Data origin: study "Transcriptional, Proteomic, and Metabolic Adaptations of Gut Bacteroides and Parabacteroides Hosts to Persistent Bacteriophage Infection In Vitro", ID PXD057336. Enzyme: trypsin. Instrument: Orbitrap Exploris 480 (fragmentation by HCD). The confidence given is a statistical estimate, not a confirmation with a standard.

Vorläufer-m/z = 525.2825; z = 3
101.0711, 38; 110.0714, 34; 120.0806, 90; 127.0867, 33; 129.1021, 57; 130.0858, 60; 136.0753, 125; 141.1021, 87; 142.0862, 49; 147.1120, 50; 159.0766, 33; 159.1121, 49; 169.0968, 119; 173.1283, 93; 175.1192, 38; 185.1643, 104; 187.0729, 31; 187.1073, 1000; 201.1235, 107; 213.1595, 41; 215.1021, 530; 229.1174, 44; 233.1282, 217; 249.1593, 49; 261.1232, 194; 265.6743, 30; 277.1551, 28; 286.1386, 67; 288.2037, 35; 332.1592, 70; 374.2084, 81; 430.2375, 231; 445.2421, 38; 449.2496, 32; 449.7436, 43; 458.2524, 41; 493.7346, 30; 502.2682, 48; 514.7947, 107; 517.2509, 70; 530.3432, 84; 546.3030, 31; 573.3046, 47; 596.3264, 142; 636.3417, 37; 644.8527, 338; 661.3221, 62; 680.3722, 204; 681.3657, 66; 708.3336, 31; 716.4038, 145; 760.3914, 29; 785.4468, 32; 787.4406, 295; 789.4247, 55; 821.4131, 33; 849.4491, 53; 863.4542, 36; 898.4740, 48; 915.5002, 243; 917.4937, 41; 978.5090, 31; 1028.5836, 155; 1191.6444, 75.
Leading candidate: DVAPYLQAADNKLR
Certainty: 0.99
PTMs: none; Elemental formula: C69H112N20O22; Error: -0.2 ppm; Bonds covered: 10 of 13; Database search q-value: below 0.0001; Precursor neutral mass: 1572.826 Da; Residues the ladder does not order: D1-V2, A9-D10, N11-K12
Fragment matches:
101.0711, 38 (imm Q); 110.0714, 34 (?); 120.0806, 90 (?); 127.0867, 33 (?); 129.1021, 57 (?); 130.0858, 60 (?); 136.0753, 125 (imm Y); 141.1021, 87 (int AP-CO); 142.0862, 49 (?); 147.1120, 50 (?); 159.0766, 33 (int AD-CO); 159.1121, 49 (?); 169.0968, 119 (int AP); 173.1283, 93 (?); 175.1192, 38 (y1); 185.1643, 104 (?); 187.0729, 31 (int AD); 187.1073, 1000 (a2); 201.1235, 107 (?); 213.1595, 41 (?); 215.1021, 530 (b2); 229.1174, 44 (?); 233.1282, 217 (int PY-CO); 249.1593, 49 (int YL-CO); 261.1232, 194 (int PY); 265.6743, 30 (y4²⁺); 277.1551, 28 (int YL); 286.1386, 67 (b3); 288.2037, 35 (y2); 332.1592, 70 (int APY); 374.2084, 81 (int PYL); 430.2375, 231 (y11³⁺); 445.2421, 38 (int APYL); 449.2496, 32 (y8-H2O²⁺); 449.7436, 43 (y8-NH3²⁺); 458.2524, 41 (y8²⁺); 493.7346, 30 (?); 502.2682, 48 (int PYLQ); 514.7947, 107 (y9²⁺); 517.2509, 70 (?); 530.3432, 84 (y4); 546.3030, 31 (?); 573.3046, 47 (int PYLQA); 596.3264, 142 (y10²⁺); 636.3417, 37 (y11-NH3²⁺); 644.8527, 338 (y11²⁺); 661.3221, 62 (?); 680.3722, 204 (y12²⁺); 681.3657, 66 (?); 708.3336, 31 (?); 716.4038, 145 (y6); 760.3914, 29 (?); 785.4468, 32 (?); 787.4406, 295 (y7); 789.4247, 55 (?); 821.4131, 33 (?); 849.4491, 53 (?); 863.4542, 36 (?); 898.4740, 48 (y8-NH3); 915.5002, 243 (y8); 917.4937, 41 (?); 978.5090, 31 (?); 1028.5836, 155 (y9); 1191.6444, 75 (y10).